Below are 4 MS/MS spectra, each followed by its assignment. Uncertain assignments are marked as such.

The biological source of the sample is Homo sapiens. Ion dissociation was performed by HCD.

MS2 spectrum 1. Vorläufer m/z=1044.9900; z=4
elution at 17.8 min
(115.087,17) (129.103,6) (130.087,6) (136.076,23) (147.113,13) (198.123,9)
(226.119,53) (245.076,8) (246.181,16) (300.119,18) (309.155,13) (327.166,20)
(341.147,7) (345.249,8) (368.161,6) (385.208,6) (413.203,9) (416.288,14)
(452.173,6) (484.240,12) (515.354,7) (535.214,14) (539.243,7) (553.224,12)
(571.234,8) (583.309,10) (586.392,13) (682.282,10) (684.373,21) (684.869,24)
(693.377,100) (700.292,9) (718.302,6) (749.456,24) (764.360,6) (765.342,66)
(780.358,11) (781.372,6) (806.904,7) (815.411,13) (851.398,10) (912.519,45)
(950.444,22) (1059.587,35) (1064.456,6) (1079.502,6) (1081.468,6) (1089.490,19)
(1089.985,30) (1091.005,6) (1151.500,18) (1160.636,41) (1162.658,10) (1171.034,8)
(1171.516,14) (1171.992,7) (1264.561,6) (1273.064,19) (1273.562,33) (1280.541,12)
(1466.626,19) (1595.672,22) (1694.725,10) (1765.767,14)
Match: EMTKNQVSLTC[+57.0215]LVKGFYPSDIAVEWESNGQPEN[+0.9840]NYK (confidence 45%); else EMTKNQVSLTC[+57.0215]LVKGFYPSDIAVEWESNGQPENN[+0.9840]YK (confidence 40%)
Localization is not certain.
Peak assignments (top candidate): 765.342 (y6+); 1273.562 (y22++ iso1); 1089.985 (y19++ iso1); 136.076 (immonium Y); 1595.672 (y13+); 1273.064 (y22++); 1089.490 (y19++); 1466.626 (y12+); 1151.500 (y10+); 300.119 (internal PSD); 1765.767 (y15+); 147.113 (y1+); 484.240 (internal PSDIA); 1280.541 (y11+); 583.309 (internal PSDIAV); 1694.725 (y14+); 413.203 (internal PSDI); 1171.034 (y20++); 539.243 (y4+); 1264.561 (y22-NH3++); 130.087 (y1-NH3+); 129.103 (y1-H2O+); 1064.456 (y9+); 368.161 (internal GFY)

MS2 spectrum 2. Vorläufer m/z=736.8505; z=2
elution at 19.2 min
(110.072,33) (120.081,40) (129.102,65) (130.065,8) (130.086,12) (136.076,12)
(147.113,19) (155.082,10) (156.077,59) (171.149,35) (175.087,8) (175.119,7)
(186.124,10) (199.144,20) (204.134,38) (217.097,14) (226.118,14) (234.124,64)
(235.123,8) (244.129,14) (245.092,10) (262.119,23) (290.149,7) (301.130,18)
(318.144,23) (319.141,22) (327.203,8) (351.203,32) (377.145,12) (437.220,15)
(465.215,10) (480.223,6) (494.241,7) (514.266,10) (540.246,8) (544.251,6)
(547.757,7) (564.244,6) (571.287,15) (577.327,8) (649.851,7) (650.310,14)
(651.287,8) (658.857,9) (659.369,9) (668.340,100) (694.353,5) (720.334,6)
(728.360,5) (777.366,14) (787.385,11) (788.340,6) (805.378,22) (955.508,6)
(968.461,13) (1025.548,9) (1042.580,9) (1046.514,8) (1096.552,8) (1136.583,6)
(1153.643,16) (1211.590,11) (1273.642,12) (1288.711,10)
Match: NFDKYHPGYFGK (confidence 99%)
Peak assignments: 668.340 (y6+); 129.102 (y1-H2O+); 234.124 (a2+); 120.081 (immonium F); 204.134 (y2+); 110.072 (immonium H); 351.203 (y3+); 318.144 (internal PGY); 262.119 (b2+); 147.113 (y1+); 301.130 (internal YH); 571.287 (y5+); 244.129 (internal DK); 968.461 (y8+); 130.086 (y1-NH3+); 136.076 (immonium Y); 377.145 (b3+); 1211.590 (y10+); 245.092 (b2-NH3+); 465.215 (internal PGYF); 155.082 (internal PG); 514.266 (y4+); 186.124 (y2-H2O+); 1096.552 (y9+); 544.251 (internal DKYH); 788.340 (b6-NH3+); 480.223 (b8++)

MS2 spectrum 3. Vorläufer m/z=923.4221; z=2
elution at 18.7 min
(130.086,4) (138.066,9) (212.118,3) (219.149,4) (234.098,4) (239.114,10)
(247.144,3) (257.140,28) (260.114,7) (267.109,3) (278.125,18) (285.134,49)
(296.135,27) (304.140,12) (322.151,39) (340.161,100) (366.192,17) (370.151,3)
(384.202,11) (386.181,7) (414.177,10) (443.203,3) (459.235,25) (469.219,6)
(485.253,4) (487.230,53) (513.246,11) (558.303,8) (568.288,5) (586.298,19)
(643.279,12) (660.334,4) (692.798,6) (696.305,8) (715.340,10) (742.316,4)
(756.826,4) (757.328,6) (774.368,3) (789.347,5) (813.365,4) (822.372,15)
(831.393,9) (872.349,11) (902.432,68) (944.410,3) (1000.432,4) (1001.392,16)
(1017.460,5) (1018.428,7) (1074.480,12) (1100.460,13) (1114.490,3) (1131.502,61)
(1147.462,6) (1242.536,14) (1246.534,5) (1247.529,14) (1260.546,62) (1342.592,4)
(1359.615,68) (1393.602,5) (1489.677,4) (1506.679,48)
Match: TTHFVEGGDAGNREDQI (confidence 98%)
Peak assignments: 340.161 (b3+); 1359.615 (y13+); 902.432 (y8+); 1260.546 (y12+); 1131.502 (y11+); 487.230 (b4+); 285.134 (internal HF); 1506.679 (y14+); 322.151 (b3-H2O+); 257.140 (internal HF-CO); 459.235 (a4+); 586.298 (b5+); 822.372 (y15++); 1242.536 (y12-H2O+); 1074.480 (y10+); 513.246 (internal HFVE); 384.202 (internal HFV); 715.340 (b6+); 239.114 (internal TH); 831.393 (y7+); 558.303 (a5+); 386.181 (internal THF); 469.219 (b4-H2O+); 1017.460 (y9+); 568.288 (b5-H2O+); 1000.432 (y9-NH3+); 219.149 (internal FV-CO); 813.365 (y15-H2O++); 485.253 (internal THFV); 660.334 (y5+); 944.410 (b9+); 443.203 (y8-NH3++); 774.368 (y6+); 247.144 (internal FV)

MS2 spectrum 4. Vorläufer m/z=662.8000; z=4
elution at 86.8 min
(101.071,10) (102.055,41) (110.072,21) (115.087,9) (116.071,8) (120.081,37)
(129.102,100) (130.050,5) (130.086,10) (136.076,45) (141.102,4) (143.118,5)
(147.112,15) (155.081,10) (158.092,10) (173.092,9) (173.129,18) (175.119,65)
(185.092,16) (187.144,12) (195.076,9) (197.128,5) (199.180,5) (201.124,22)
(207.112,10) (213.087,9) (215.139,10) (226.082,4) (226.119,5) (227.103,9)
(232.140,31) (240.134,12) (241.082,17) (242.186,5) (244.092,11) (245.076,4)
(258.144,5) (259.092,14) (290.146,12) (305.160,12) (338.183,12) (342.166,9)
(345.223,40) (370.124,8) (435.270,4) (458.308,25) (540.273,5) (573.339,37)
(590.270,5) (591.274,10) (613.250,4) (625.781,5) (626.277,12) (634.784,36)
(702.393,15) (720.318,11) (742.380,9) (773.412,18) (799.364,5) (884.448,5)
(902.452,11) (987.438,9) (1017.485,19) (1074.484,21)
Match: LKNEDEEEEEEEKDEAEDLLGR (confidence 90%)
Peak assignments: 175.119 (y1+); 102.055 (immonium E); 345.223 (y3+); 573.339 (y5+); 232.140 (y2+); 458.308 (y4+); 1017.485 (y9+); 773.412 (y7+); 902.452 (y8+); 158.092 (y1-NH3+); 987.438 (b8+); 884.448 (y8-H2O+); 242.186 (b2+)